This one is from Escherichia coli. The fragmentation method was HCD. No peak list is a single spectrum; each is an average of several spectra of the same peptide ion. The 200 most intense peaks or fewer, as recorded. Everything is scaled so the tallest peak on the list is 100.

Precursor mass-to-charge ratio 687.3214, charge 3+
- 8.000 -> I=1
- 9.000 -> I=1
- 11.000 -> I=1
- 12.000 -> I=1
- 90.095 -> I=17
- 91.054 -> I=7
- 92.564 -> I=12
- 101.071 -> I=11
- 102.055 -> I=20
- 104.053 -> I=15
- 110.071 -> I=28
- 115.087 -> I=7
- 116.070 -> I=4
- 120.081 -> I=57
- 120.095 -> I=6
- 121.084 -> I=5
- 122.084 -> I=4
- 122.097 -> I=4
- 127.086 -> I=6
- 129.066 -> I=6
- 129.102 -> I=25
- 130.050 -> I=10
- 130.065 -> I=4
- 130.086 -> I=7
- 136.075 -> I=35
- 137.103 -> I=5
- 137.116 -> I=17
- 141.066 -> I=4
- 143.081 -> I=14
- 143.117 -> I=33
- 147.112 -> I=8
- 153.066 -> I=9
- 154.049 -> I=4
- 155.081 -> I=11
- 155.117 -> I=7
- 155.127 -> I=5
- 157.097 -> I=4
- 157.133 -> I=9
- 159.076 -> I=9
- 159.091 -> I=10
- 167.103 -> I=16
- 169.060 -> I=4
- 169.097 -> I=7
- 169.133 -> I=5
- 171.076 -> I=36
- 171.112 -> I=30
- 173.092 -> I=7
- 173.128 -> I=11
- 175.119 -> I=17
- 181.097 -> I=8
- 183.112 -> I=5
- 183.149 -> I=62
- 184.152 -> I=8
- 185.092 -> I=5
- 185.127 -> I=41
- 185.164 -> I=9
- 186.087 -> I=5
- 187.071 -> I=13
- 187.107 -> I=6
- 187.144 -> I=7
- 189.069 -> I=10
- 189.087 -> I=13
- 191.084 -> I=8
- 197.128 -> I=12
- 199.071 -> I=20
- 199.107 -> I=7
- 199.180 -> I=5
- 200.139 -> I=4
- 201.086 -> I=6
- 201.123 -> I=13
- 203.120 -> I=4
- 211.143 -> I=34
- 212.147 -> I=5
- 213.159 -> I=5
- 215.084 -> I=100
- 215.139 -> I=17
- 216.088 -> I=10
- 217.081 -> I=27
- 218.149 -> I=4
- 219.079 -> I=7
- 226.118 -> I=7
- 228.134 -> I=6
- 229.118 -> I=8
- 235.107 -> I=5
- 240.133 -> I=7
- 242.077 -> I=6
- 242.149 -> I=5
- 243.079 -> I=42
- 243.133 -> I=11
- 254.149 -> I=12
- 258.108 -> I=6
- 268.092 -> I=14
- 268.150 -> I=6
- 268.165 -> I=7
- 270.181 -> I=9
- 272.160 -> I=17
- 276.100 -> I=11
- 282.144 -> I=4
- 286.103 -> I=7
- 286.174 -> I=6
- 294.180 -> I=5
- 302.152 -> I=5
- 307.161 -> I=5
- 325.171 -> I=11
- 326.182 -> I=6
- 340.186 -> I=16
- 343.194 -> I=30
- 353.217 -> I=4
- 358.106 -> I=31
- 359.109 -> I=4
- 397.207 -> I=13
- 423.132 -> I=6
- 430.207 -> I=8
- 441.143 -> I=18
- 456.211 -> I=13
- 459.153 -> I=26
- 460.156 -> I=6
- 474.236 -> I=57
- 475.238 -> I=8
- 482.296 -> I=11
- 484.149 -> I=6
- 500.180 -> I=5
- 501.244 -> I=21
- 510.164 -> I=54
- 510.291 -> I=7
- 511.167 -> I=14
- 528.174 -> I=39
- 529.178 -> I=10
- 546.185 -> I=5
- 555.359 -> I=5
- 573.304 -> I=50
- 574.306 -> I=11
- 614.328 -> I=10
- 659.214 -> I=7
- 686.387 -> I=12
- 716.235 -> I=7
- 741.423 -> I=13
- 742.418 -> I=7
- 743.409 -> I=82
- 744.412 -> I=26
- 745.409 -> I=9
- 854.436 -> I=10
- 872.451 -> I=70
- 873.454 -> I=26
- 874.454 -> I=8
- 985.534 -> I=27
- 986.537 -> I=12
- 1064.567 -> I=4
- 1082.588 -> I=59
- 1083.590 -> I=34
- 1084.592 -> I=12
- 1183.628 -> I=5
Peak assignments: 215.084 (a2), 243.079 (b2), 528.174 (b5-H2O), 358.106 (b3), 459.153 (b4), 102.055 (imm E), 441.143 (b4-H2O), 104.053 (imm M), 529.178 (b5-H2O M+1), 216.088 (a2 M+1), 716.235 (b7-H2O), 659.214 (b6-H2O), 460.156 (b4 M+1), 302.152 (y5²⁺), 546.185 (b5), 359.109 (b3 M+1)
Plausible peptides:
- C[Pyro-carbamidomethyl]VDTSMGLTPLEGLVMGTR[Pyro-carbamidomethyl]: 60%